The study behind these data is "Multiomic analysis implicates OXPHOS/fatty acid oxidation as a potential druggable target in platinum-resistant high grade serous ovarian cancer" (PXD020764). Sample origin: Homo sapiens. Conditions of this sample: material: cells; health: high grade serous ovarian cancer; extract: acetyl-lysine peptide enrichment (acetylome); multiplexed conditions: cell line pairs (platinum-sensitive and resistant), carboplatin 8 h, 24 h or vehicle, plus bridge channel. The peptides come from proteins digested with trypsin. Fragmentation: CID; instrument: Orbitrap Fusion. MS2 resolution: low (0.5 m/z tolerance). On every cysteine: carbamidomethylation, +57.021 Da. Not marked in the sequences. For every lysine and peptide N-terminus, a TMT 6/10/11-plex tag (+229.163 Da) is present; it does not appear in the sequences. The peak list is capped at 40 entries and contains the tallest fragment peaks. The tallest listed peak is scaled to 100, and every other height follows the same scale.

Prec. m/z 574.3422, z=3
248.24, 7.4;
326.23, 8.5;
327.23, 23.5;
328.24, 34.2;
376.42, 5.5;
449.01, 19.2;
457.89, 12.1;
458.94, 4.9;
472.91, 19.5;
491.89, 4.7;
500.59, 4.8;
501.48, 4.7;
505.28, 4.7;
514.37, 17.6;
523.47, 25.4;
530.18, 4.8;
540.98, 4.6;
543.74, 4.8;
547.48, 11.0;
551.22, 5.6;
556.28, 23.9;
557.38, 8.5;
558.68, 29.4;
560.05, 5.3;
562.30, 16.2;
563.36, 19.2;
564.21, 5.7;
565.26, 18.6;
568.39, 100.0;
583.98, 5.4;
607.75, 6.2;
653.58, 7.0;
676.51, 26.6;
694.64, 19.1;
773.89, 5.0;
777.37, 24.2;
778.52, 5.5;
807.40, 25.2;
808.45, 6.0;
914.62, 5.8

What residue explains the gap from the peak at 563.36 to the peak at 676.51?
That is a gap of 113.15, so it matches leucine or isoleucine (L/I) (residue mass 113.08).

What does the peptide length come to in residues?
12 amino acid residues.

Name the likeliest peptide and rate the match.
- GFLFLHTLFIQR: very high, 99%

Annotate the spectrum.
563.36 is y(4), 676.51 is y(5), 777.37 is y(6), 914.62 is y(7), 457.89 is y(7)(2+), 547.48 is b(3), 694.64 is b(4), 807.40 is b(5), 472.91 is b(6)(2+), 523.47 is b(7)(2+), 653.58 is b(9)(2+), 449.01 is y(7)-18(2+), 514.37 is y(8)(2+) or b(7)-18(2+), 568.39 is precursor-18(3+), 564.21 is y(4) M+1, 778.52 is y(6) M+1, 808.45 is b(5) M+1

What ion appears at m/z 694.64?
Identity of m/z 694.64: b(4) - the first 4 residues (GFLF), charge 1+.